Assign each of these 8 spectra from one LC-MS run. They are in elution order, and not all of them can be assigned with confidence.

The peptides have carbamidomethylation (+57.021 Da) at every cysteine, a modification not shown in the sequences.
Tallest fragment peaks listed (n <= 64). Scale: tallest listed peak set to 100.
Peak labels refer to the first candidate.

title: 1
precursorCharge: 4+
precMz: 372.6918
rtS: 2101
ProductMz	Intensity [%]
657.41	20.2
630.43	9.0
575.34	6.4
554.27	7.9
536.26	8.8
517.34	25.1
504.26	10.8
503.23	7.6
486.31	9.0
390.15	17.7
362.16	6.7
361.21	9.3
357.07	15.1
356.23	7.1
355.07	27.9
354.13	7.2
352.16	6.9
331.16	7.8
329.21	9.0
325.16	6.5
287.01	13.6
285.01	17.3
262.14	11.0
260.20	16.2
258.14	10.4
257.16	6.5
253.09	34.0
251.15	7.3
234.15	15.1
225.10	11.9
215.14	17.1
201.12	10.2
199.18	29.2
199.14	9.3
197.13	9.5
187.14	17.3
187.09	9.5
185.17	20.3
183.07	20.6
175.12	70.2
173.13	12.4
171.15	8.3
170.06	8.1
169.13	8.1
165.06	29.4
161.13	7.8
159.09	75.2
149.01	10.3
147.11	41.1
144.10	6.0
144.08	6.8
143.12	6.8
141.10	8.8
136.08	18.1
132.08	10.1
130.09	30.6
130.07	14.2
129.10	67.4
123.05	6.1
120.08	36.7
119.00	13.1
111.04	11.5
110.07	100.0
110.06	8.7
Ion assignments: y1 +K (147.11) | y2 +S (234.15) | b2 +[Formyl]-SH (253.09) | b3 +H (390.15) | b4 +L (503.23) | y1-H2O (129.10) | y1-NH3 (130.09) | a2 (225.10) | a3 (362.16) | internal VDH (352.16) | immonium H (110.07) | immonium W (159.09)
Matches:
#1 [Formyl]-SHHLWVDHTLSK | 0.30
#2 S[Formyl]HHLWVDHTLSK | 0.05
#3 anything else | 0.65
The doubt is over which residue is modified.

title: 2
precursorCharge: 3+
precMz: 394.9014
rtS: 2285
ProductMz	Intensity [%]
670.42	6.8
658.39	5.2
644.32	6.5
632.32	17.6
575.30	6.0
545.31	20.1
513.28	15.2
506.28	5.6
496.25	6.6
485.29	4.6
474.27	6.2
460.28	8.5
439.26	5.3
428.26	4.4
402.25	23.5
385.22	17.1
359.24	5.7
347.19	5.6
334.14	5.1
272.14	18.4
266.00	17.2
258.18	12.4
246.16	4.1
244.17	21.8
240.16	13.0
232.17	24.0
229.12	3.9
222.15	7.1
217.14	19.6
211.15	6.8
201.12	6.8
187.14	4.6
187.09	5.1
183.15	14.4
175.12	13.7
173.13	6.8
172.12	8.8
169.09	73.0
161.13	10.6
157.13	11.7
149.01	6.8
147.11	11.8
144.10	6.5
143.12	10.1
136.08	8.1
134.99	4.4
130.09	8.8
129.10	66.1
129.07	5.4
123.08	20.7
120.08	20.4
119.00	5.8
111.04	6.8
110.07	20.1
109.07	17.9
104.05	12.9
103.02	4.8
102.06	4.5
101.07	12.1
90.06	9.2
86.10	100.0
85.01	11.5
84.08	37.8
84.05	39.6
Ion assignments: none
Matches: unassigned

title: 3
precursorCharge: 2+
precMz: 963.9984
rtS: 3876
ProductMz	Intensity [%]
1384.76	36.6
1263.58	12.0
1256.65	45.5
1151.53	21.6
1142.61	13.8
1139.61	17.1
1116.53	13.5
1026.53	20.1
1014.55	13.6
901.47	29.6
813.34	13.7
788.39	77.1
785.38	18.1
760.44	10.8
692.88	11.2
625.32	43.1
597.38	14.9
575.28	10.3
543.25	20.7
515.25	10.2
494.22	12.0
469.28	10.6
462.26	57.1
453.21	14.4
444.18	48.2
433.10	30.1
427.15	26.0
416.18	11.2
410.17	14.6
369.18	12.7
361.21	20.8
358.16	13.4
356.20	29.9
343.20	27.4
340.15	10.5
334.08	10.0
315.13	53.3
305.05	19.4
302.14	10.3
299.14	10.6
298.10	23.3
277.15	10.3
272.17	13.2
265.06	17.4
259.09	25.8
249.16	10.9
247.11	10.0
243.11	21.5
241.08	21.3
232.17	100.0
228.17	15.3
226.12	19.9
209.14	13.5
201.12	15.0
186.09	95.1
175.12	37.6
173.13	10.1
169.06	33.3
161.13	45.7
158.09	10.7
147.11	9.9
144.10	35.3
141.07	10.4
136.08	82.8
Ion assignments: y1 +K[Methyl] (161.13) | y2 +A (232.17) | y3 +E (361.21) | y4 +T (462.26) | y5 +Y (625.32) | y6 +Y (788.39) | y7 +I (901.47) | y8 +L (1014.55) | y9 +Q (1142.61) | y10 +N (1256.65) | y11 +K (1384.76) | y11(2+) (692.88) | b2 +GQ (186.09) | b3 +E (315.13) | b4 +E (444.18) | b5 +V (543.25) | b7 +KN (785.38) | b9 +QL (1026.53) | b10 +I (1139.61) | y1-NH3 (144.10) | y3-H2O (343.20) | b2-NH3 (169.06) | b3-NH3 (298.10) | b4-NH3 (427.15) | a2 (158.09) | internal VK (228.17) | internal EE-H2O (241.08) | internal NQ (243.11) | internal IY-CO (249.16) | internal EE (259.09) | internal IY (277.15) | internal EEV-H2O (340.15) | internal NQL (356.20) | internal EEV (358.16) | internal NQLI (469.28) | immonium Y (136.08)
Matches:
#1 GQEEVKNQLIYYTEAK[Methyl] | 0.80
#2 GQEEVKNQLIYYTE[Methyl]AK | 0.05
#3 anything else | 0.15
The doubt is over which residue is modified.

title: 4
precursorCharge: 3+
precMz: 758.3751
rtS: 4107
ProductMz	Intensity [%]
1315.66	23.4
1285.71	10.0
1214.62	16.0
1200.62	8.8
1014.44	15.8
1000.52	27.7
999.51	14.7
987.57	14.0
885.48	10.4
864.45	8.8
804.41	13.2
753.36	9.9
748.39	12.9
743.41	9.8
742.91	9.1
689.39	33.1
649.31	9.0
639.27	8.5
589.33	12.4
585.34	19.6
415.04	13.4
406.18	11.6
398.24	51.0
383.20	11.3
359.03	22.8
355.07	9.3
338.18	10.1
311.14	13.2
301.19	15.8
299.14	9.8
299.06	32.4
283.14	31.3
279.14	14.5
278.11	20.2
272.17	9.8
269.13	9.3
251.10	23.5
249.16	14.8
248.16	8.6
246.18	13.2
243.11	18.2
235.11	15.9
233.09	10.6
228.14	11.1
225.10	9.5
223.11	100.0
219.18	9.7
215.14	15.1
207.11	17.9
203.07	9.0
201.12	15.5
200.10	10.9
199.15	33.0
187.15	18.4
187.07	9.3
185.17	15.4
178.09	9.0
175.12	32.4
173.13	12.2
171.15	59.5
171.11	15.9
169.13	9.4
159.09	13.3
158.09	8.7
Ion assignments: y2 +VK (246.18) | y3(2+) +V (173.13) | y5 +DE (589.33) | y12 (1285.71) | y14(2+) +AQ (742.91) | b2 +SY (251.10) | b2-H2O (233.09) | a2 (223.11) | y14(2+) isotope (743.41)
Matches:
#1 SYYN[Deamidated]QMAQANLGNKVDEVVK picked at isotope +1 | 0.40
#2 SYYNQ[Deamidated]MAQANLGNKVDEVVK picked at isotope +1 | 0.10
#3 SYYNQMAQANLGNKVDEVVK picked at isotope +2 | 0.10
#4 SYYNQMAQ[Deamidated]ANLGNKVDEVVK picked at isotope +1 | 0.05
#5 anything else | 0.35
Deamidation and a 13C precursor both add about 1 Da.

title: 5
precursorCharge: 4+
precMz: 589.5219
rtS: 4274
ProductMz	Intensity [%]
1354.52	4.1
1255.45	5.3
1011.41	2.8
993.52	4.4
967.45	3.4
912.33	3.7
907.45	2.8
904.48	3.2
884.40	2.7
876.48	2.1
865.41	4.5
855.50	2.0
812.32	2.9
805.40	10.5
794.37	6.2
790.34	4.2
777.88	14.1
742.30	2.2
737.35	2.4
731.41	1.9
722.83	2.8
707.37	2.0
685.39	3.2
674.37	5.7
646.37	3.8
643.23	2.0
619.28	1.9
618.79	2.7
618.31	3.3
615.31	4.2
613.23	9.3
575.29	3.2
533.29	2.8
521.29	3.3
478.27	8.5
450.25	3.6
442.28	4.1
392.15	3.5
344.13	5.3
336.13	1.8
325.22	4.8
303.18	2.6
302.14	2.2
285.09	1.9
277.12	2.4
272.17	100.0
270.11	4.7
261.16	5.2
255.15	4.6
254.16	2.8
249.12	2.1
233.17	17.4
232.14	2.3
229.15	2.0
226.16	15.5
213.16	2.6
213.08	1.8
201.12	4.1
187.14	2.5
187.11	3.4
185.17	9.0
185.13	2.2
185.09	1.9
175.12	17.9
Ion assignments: y1 +R (175.12) | y2 +G (232.14) | y3 +A (303.18) | y4 +F (450.25) | y5 +A (521.29) | y6 +W (707.37) | y8 +EA (907.45) | y13(2+) (722.83) | b8 (812.32) | b3-H2O (336.13)
Matches:
#1 ESHGQTGDVGDLDHEAWAFAGR | 0.90
Modified residues: none
Calculated mass: 2354.0312 Da
Share of listed intensity explained: 11%
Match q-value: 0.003

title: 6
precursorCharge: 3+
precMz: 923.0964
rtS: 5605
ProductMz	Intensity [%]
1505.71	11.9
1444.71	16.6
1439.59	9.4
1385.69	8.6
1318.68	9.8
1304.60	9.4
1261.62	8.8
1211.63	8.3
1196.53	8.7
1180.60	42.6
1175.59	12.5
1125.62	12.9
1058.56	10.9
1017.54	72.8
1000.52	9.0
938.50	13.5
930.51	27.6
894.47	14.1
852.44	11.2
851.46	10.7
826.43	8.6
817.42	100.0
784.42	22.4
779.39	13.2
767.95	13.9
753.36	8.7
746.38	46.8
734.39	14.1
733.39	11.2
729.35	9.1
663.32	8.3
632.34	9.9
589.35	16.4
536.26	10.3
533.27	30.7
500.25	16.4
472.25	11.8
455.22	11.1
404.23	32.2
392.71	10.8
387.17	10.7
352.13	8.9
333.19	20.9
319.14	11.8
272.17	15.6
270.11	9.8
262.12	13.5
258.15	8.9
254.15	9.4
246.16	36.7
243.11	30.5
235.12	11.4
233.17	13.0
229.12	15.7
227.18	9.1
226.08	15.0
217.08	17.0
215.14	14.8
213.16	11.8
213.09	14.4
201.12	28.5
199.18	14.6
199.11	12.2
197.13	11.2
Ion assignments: y3 +GTR (333.19) | y4 +A (404.23) | y5 +E (533.27) | y6 +V (632.34) | y7 +N (746.38) | y8 +A (817.42) | y9 +I (930.51) | y10 +S (1017.54) | y11 +Y (1180.60) | b2 +NQ (243.11) | b4 +SG (387.17) | b5 +I (500.25) | b6 +Y (663.32) | b11 (1196.53) | b14 +ADG (1439.59) | y7-NH3 (729.35) | y10-NH3 (1000.52) | b2-NH3 (226.08) | a5 (472.25) | internal SI (201.12) | internal TD (217.08) | internal VE (229.12) | internal SGI (258.15)
Matches:
#1 NQSGIYTDTTDADGFYSIANVEAGTR picked at isotope +1 | 0.99
Modified residues: none
Calculated mass: 2765.2416 Da
Share of listed intensity explained: 53%
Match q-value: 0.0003

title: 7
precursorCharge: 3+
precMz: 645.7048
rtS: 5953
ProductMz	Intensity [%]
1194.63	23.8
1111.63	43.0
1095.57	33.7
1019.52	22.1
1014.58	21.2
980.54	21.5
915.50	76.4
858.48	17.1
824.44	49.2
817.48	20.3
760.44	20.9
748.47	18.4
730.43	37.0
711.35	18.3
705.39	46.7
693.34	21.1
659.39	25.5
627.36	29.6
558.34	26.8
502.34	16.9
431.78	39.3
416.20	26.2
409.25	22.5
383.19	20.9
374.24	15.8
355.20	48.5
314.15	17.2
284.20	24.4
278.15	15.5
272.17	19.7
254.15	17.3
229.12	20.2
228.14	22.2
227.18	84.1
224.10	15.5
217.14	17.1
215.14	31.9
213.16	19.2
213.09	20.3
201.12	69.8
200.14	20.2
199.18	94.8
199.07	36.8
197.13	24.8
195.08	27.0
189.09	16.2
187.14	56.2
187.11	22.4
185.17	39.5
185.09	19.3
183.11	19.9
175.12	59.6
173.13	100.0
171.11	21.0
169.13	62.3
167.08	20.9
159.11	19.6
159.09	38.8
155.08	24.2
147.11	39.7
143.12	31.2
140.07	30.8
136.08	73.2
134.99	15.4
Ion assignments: y1 +K (147.11) | y3 +NL (374.24) | y4 +K (502.34) | y6 +DI (730.43) | y7 +S (817.48) | y7(2+) (409.25) | y8 +Y (980.54) | y9 +D (1095.57) | y10 +V (1194.63) | b2-H2O (213.09) | b4-H2O (383.19) | immonium Y (136.08)
Matches:
#1 ETGLILLVDYSDIKNLK picked at isotope +1 | 0.99
Modified residues: none
Calculated mass: 1933.0772 Da
Share of listed intensity explained: 17%
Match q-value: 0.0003

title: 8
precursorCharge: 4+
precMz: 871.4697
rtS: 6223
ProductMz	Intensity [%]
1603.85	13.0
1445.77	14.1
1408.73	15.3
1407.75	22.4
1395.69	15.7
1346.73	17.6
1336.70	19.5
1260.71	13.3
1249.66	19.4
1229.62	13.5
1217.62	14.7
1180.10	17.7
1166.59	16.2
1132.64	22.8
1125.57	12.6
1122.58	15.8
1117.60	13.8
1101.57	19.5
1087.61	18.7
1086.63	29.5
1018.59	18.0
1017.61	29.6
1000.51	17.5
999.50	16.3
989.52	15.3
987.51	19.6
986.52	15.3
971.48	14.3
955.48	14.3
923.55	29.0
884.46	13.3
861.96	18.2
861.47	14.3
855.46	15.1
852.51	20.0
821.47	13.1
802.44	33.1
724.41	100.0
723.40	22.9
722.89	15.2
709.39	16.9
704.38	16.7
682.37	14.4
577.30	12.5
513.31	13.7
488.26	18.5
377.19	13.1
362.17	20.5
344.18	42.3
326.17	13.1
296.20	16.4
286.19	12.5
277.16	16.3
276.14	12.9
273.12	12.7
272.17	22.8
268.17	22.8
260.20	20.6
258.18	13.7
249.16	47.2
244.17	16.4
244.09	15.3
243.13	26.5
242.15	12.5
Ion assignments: y2 +IK (260.20) | y7 (821.47) | y9 +PV (1017.61) | y10 +D (1132.64) | y11 +K (1260.71) | y20(2+) (1117.60) | y23(3+) +SDK (855.46) | b3 +TLE (344.18) | b3-H2O (326.17) | b9-H2O (986.52) | b11-H2O (1229.62) | b21-NH3(2+) (1166.59) | b25-NH3(2+) (1395.69)
Matches:
#1 TLEIVDFVSDKPEDLSVYGLKDPVFEVSVIK picked at isotope +2 | 0.90
Modified residues: none
Calculated mass: 3479.8327 Da
Share of listed intensity explained: 20%
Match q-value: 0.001

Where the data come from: Species in the dataset: Candidatus Kuenenia stuttgartensis and Candidatus Brocadia sapporoensis. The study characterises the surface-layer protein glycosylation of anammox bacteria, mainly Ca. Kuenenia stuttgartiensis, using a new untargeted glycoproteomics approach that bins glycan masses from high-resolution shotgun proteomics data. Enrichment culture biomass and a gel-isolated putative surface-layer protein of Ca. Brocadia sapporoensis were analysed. Experimental condition: material: enrichment culture biomass. The proteins had been digested by trypsin. Spectra were recorded on Q Exactive using HCD fragmentation.